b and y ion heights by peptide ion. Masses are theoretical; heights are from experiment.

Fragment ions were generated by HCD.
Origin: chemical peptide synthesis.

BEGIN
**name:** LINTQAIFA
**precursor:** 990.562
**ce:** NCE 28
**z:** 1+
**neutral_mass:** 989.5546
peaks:
[227.175, 120] <b2>; [341.218, 130] <b3>; [442.266, 150] <b4>; [570.325, 210] <b5>; [641.362, 999] <b6>;
[754.446, 200] <b7>
END

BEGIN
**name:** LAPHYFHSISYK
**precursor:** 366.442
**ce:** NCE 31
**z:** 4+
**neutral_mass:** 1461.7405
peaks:
[147.113, 829] <y1>; [185.128, 210] <b2>; [210.124, 30] <b4²⁺>; [310.176, 519] <y2>; [367.695, 320] <y6²⁺>;
[394.529, 340] <y9³⁺>; [397.208, 999] <y3>; [426.880, 500] <y10³⁺>; [433.719, 30] <b7²⁺>; [441.229, 130] <y7²⁺>;
[450.559, 40] <y11³⁺>; [477.235, 40] <b8²⁺>; [510.292, 310] <y4>; [522.761, 240] <y8²⁺>; [591.291, 649] <y9²⁺>;
[597.324, 869] <y5>; [639.817, 40] <y10²⁺>; [734.383, 340] <y6>; [881.452, 350] <y7>; [1044.515, 230] <y8>
END

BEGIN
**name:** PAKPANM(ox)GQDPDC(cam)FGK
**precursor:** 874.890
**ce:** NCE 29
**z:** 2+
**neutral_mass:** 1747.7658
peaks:
[147.113, 36] <y1>; [169.097, 178] <b2>; [204.134, 131] <y2>; [297.192, 297] <b3>; [351.203, 155] <y3>;
[394.245, 12] <b4>; [465.282, 48] <b5>; [511.233, 238] <y4>; [579.325, 36] <b6>; [626.260, 24] <y5>;
[642.753, 24] <y11²⁺>; [723.313, 999] <y6>; [726.360, 24] <b7>; [726.798, 392] <y13²⁺>; [773.327, 24] <b14²⁺>;
[790.845, 238] <y14²⁺>; [826.364, 48] <y15²⁺>; [838.340, 95] <y7>; [911.440, 36] <b9>; [966.399, 12] <y8>;
[1023.420, 119] <y9>; [1026.467, 333] <b10>; [1170.455, 36] <y10>; [1238.547, 48] <b12>; [1284.498, 59] <y11>;
[1355.536, 36] <y12>; [1398.578, 24] <b13>; [1452.588, 476] <y13>; [1545.646, 24] <b14>; [1580.683, 12] <y14>
END

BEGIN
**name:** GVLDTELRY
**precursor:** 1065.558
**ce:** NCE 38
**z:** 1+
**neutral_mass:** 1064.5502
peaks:
[157.097, 200] <b2>; [182.081, 40] <y1>; [270.181, 170] <b3>; [338.182, 190] <y2>; [385.208, 150] <b4>;
[451.266, 739] <y3>; [486.256, 140] <b5>; [580.309, 70] <y4>; [615.298, 130] <b6>; [681.357, 999] <y5>;
[728.383, 40] <b7>; [796.384, 50] <y6>; [884.484, 130] <b8>; [909.468, 20] <y7>
END

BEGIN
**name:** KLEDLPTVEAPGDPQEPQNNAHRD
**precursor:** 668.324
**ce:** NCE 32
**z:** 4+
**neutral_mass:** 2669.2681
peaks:
[290.146, 80] <y2>; [348.700, 30] <b6²⁺>; [363.668, 10] <y6²⁺>; [371.229, 30] <b3>; [399.224, 60] <b7²⁺>;
[427.205, 140] <y3>; [435.869, 20] <y11³⁺>; [448.758, 30] <b8²⁺>; [476.223, 160] <y8²⁺>; [486.256, 50] <b4>;
[498.242, 90] <y4>; [513.279, 70] <b9²⁺>; [525.570, 410] <y14³⁺>; [540.745, 20] <y9²⁺>; [548.798, 20] <b10²⁺>;
[549.249, 40] <y15³⁺>; [599.340, 290] <b5>; [604.774, 20] <y10²⁺>; [612.285, 60] <y5>; [653.300, 879] <y11²⁺>;
[696.393, 10] <b6>; [710.814, 70] <y12²⁺>; [726.328, 70] <y6>; [739.324, 100] <y13²⁺>; [787.851, 999] <y14²⁺>;
[797.440, 300] <b7>; [823.369, 120] <y15²⁺>; [854.386, 20] <y7>; [887.891, 30] <y16²⁺>; [896.509, 210] <b8>;
[951.439, 400] <y8>; [1025.551, 120] <b9>; [1080.482, 70] <y9>; [1096.589, 60] <b10>; [1208.540, 10] <y10>;
[1305.593, 40] <y11>
END

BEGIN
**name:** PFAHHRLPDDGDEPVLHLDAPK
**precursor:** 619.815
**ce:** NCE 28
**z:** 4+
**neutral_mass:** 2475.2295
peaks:
[147.113, 200] <y1>; [244.166, 150] <y2>; [245.128, 150] <b2>; [315.203, 250] <y3>; [316.166, 100] <b3>;
[340.690, 150] <y6²⁺>; [373.696, 50] <b6²⁺>; [397.232, 100] <y7²⁺>; [430.230, 150] <y4>; [453.224, 50] <b4>;
[495.293, 250] <y9²⁺>; [528.911, 50] <b14³⁺>; [536.278, 150] <b9²⁺>; [543.314, 200] <y5>; [559.814, 100] <y10²⁺>;
[593.791, 150] <b10²⁺>; [645.315, 100] <b17³⁺>; [645.838, 100] <y12²⁺>; [675.345, 250] <y18³⁺>; [679.815, 400] <b12²⁺>;
[680.373, 350] <y6>; [683.010, 100] <b18³⁺>; [721.031, 250] <y19³⁺>; [721.352, 849] <b19³⁺>; [744.337, 999] <b13²⁺>;
[744.710, 300] <y20³⁺>; [745.031, 799] <b20³⁺>; [792.863, 150] <b14²⁺>; [793.457, 200] <y7>; [793.733, 50] <y21³⁺>;
[809.391, 100] <y15²⁺>; [842.397, 549] <b15²⁺>; [892.525, 50] <y8>; [898.939, 250] <b16²⁺>; [989.578, 50] <y9>
END

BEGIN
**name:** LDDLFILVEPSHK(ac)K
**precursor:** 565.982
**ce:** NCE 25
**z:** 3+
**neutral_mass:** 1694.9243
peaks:
[147.113, 20] <y1>; [229.118, 350] <b2>; [317.218, 40] <y2>; [319.685, 170] <y5²⁺>; [344.145, 310] <b3>;
[384.206, 30] <y6²⁺>; [433.740, 70] <y7²⁺>; [454.277, 10] <y3>; [457.229, 70] <b4>; [490.282, 230] <y8²⁺>;
[541.309, 10] <y4>; [546.824, 280] <y9²⁺>; [604.298, 130] <b5>; [620.358, 629] <y10²⁺>; [638.362, 470] <y5>;
[676.900, 210] <y11²⁺>; [717.382, 180] <b6>; [734.414, 999] <y12²⁺>; [767.405, 260] <y6>; [791.927, 929] <y13²⁺>;
[830.466, 130] <b7>; [866.473, 300] <y7>; [929.534, 30] <b8>; [979.557, 250] <y8>; [1092.641, 70] <y9>
END

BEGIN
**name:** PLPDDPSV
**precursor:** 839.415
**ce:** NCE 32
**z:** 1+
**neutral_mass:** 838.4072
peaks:
[205.118, 60] <y2>; [211.144, 200] <b2>; [302.171, 749] <y3>; [308.197, 20] <b3>; [417.198, 220] <y4>;
[423.224, 60] <b4>; [532.225, 20] <y5>; [538.251, 300] <b5>; [629.278, 999] <y6>; [742.362, 110] <y7>
END

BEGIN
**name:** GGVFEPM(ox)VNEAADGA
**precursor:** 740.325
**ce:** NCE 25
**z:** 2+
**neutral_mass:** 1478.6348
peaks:
[147.076, 360] <y2>; [214.119, 260] <b3>; [262.103, 350] <y3>; [333.140, 130] <y4>; [361.187, 190] <b4>;
[404.178, 90] <y5>; [490.230, 699] <b5>; [533.220, 50] <y6>; [647.263, 160] <y7>; [734.318, 150] <b7>;
[746.332, 80] <y8>; [833.386, 270] <b8>; [990.420, 999] <y10>; [1076.472, 130] <b10>; [1119.462, 100] <y11>;
[1147.509, 190] <b11>; [1218.546, 210] <b12>; [1333.573, 90] <b13>
END

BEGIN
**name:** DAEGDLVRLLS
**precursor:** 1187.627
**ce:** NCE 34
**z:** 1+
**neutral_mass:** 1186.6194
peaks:
[187.071, 20] <b2>; [316.114, 40] <b3>; [373.135, 30] <b4>; [488.162, 170] <b5>; [488.319, 80] <y4>;
[587.388, 50] <y5>; [601.246, 210] <b6>; [700.315, 120] <b7>; [700.472, 969] <y6>; [815.499, 30] <y7>;
[856.416, 240] <b8>; [872.520, 450] <y8>; [969.500, 90] <b9>; [1001.563, 40] <y9>; [1072.600, 999] <y10>;
[1082.584, 240] <b10>
END

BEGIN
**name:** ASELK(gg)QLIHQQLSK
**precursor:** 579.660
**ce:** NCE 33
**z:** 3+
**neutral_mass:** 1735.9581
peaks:
[147.113, 300] <y1>; [159.076, 450] <b2>; [234.145, 400] <y2>; [288.119, 210] <b3>; [347.229, 210] <y3>;
[370.706, 260] <y6²⁺>; [427.248, 120] <y7²⁺>; [475.287, 190] <y4>; [483.790, 170] <y8²⁺>; [547.819, 250] <y9²⁺>;
[603.346, 370] <y5>; [668.888, 939] <y10²⁺>; [725.430, 799] <y11²⁺>; [740.405, 999] <y6>; [771.400, 100] <b6>;
[789.952, 440] <y12²⁺>; [833.468, 340] <y13²⁺>; [853.489, 340] <y7>; [884.484, 110] <b7>; [966.573, 320] <y8>;
[1094.632, 270] <y9>
END

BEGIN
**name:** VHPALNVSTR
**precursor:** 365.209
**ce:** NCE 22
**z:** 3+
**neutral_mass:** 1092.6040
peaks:
[175.119, 60] <y1>; [182.103, 30] <y3²⁺>; [231.637, 40] <y4²⁺>; [237.135, 230] <b2>; [259.658, 20] <b5²⁺>;
[276.167, 340] <y2>; [288.659, 10] <y5²⁺>; [316.679, 70] <b6²⁺>; [363.199, 999] <y3>; [366.214, 10] <b7²⁺>;
[405.224, 260] <b4>; [429.246, 30] <y8²⁺>; [462.267, 240] <y4>; [518.309, 220] <b5>; [576.310, 100] <y5>;
[632.352, 450] <b6>; [731.420, 20] <b7>
END

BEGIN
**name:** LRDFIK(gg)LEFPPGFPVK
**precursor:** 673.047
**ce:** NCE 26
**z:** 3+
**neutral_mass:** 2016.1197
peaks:
[147.113, 130] <y1>; [270.192, 30] <b2>; [343.234, 70] <y3>; [371.218, 360] <y7²⁺>; [444.259, 140] <b6²⁺>;
[444.753, 130] <y8²⁺>; [500.801, 140] <b7²⁺>; [532.288, 50] <b4>; [565.322, 360] <b8²⁺>; [565.816, 200] <y10²⁺>;
[638.856, 460] <b9²⁺>; [644.377, 280] <y6>; [645.372, 559] <b5>; [686.885, 60] <y11²⁺>; [687.382, 160] <b10²⁺>;
[741.429, 999] <y7>; [743.427, 30] <y12²⁺>; [764.420, 30] <b12²⁺>; [837.954, 120] <b13²⁺>; [887.510, 130] <b6>;
[888.498, 500] <y8>; [1000.594, 70] <b7>; [1017.540, 210] <y9>; [1129.636, 100] <b8>; [1130.625, 200] <y10>;
[1276.705, 160] <b9>
END